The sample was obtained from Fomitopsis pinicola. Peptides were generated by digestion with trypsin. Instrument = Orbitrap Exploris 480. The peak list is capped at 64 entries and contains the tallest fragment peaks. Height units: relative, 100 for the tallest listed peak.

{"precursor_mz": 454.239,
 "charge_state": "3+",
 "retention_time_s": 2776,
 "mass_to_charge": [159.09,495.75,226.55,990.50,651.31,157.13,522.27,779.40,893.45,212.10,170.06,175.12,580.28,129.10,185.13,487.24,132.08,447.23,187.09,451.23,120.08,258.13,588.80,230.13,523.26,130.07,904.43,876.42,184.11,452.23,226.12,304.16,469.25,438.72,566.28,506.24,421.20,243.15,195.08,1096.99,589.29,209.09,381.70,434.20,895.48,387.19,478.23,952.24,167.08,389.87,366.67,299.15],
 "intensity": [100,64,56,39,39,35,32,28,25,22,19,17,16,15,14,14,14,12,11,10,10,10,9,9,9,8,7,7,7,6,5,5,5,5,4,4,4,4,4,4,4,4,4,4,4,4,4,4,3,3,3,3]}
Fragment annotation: 120.08 is imm F; 157.13 is a2; 159.09 is imm W; 175.12 is y1; 184.11 is int(PN-CO); 185.13 is b2; 212.10 is int(PN); 226.12 is y3^2; 230.13 is int(AW-CO); 243.15 is int(NK); 258.13 is int(AW); 304.16 is y2; 381.70 is y6-NH3^2; 434.20 is y3-NH3; 438.72 is y7-NH3^2; 447.23 is y7^2; 451.23 is y3; 487.24 is y8-NH3^2; 495.75 is y8^2; 522.27 is y4; 580.28 is y9-NH3^2; 588.80 is y9^2; 651.31 is y5; 779.40 is y6; 876.42 is y7-NH3; 893.45 is y7; 990.50 is y8
Suggested sequence: LAWPNKEAFER
How sure: confident
Modified residues: none; Chemical formula: C63H93N17O17; Intensity explained: 73%; Bond coverage: 9 of 10; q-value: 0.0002; Order not fixed by the main ion series: L1-A2